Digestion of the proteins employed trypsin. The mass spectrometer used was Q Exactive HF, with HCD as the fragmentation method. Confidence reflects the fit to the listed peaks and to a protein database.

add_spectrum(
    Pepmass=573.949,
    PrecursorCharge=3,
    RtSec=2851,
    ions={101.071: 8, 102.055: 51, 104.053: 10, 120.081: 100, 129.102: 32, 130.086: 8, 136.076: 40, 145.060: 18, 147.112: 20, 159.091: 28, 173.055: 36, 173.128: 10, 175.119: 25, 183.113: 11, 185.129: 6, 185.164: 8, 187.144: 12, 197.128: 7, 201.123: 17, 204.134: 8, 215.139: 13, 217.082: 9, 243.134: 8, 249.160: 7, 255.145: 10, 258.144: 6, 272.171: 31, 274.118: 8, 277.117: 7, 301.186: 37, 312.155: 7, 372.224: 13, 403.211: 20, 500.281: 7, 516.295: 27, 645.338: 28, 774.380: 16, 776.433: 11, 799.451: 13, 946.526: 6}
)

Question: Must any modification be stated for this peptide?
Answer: Yes. What should be reported: carbamylation on the N-terminus.

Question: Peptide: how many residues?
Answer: The peptide has 15 residues.

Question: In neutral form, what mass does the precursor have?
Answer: That works out to 1718.825 Da: (m/z − 1.00728) × 3.

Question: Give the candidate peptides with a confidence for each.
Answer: {"(+43.01)-EVDWNSGIYLQAPGK": 0.90}

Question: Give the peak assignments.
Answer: 101.071 Imm-Q, 102.055 Imm-E, 129.102 y1-18, 130.086 y1-17, 136.076 Imm-Y, 145.060 a1, 147.112 y1, 159.091 Imm-W, 173.055 b1, 204.134 y2, 258.144 internal SGI, 301.186 y3, 372.224 y4, 500.281 y5, 776.433 y7, 946.526 y9

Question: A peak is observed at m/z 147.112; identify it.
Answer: The signal at m/z 147.112 is annotated y1: the last residue (K), charge 1+.

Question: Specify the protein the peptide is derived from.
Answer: Peridinin-chlorophyll a-binding protein (PCP, A0A2U8YM09), residues 73 to 87.

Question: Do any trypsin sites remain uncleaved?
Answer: None present.

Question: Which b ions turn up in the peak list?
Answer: b1.